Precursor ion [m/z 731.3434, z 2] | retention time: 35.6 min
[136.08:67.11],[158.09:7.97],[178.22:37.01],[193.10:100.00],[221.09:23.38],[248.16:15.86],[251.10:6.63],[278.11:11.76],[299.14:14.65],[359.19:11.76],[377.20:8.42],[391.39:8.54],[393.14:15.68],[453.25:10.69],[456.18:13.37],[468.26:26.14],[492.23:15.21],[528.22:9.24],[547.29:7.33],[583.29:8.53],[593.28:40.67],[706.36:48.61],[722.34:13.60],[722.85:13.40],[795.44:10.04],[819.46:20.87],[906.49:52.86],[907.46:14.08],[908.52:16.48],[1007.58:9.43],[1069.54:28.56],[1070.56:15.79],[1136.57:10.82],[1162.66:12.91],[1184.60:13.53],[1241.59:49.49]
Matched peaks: [(248.16, "y2+ +TK"), (377.20, "y3+ +E"), (492.23, "y4+ +D"), (593.28, "y5+ +T"), (706.36, "y6+ +L"), (819.46, "y7+ +I"), (906.49, "y8+ +S"), (1069.54, "y9+ +Y"), (1241.59, "y11+ +GD"), (221.09, "b2+ +GY"), (278.11, "b3+ +G"), (393.14, "b4+ +D"), (359.19, "y3-H2O+"), (193.10, "a2+"), (722.34, "parent-H2O++"), (251.10, "int. YS"), (136.08, "Imm-Y")]
Possible sequences: {"GYGDYSILTDETK": "99%"}
PTMs: none
Molecular formula: C64H96N14O25
Theoretical neutral mass: 1460.6671 Da
Precursor error: +3.5 ppm
Intensity explained: 67%
Bonds covered: 10 of 12
Protein match: Uncharacterized protein (I4F81_000395, A0ACC3BJ52)
Location: 41-53
Observed mass: 1460.672 Da
Cleavage: one end was not made by the enzyme
Stretches of unproven order: G1-Y2, T12-K13

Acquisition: Sample from Pyropia haitanensis. Conditions of this sample: material: thalli; treatment: hydrated (control). Digest: trypsin. Peptides were fragmented with HCD and the spectra were recorded on Orbitrap Fusion Lumos.